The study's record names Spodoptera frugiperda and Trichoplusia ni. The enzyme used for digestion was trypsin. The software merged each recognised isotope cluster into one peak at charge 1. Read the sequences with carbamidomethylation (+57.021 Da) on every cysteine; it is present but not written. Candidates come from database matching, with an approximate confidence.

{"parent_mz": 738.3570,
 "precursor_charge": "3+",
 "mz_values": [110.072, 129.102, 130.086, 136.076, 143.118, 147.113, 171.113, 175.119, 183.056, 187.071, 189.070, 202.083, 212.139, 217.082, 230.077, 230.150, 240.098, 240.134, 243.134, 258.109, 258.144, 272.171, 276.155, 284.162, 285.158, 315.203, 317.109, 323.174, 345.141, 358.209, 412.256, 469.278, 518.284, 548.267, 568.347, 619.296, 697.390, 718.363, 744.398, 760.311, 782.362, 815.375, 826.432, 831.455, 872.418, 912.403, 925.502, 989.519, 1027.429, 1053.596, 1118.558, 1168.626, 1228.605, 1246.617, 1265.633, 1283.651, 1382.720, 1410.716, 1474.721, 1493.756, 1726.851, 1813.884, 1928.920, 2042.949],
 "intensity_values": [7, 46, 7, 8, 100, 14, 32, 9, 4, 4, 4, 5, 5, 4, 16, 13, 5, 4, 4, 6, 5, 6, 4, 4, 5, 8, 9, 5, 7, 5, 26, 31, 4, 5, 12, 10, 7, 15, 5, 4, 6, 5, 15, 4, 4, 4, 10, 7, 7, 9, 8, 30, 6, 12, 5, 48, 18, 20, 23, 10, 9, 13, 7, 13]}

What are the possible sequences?
AVNDSSEQVN(+0.98)DKVEEVGPPAK
Certainty: 0.99
Could also be: none

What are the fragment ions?
y1-H2O (129.10) | y1-NH3 (130.09) | a2 (143.12) | y1 (147.11) | b2 (171.11) | internal ND-CO (202.08) | internal SE (217.08) | internal ND (230.08) | internal EQ-H2O (240.10) | internal EQ (258.11) | b3 (285.16) | y3 (315.20) | internal NDS (317.11) | internal GPPA (323.17) | internal SEQ (345.14) | y4 (412.26) | y5 (469.28) | y6 (568.35) | y7 (697.39) | y8 (826.43) | b9-H2O (912.40) | y9 (925.50) | b10-H2O (1027.43) | y10 (1053.60) | y11 (1168.63) | y12-H2O (1265.63) | y12 (1283.65) | y13 (1382.72) | y14-NH3 (1493.76) | y16 (1726.85) | y17 (1813.88) | y18 (1928.92) | y19 (2042.95)

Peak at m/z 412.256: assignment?
For m/z 412.256, the assignment is y4: the last 4 residues (PPAK), charge 1+.

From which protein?
DNA-(apurinic or apyrimidinic site) endonuclease (SFRICE_013335, A0A2H1W153, Spodoptera frugiperda), residues 60 to 80; the same sequence is also encoded elsewhere (other genes: 1).

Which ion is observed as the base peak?
Peak at m/z 143.118, assigned a2: the first 2 residues (AV), charge 1+, minus CO.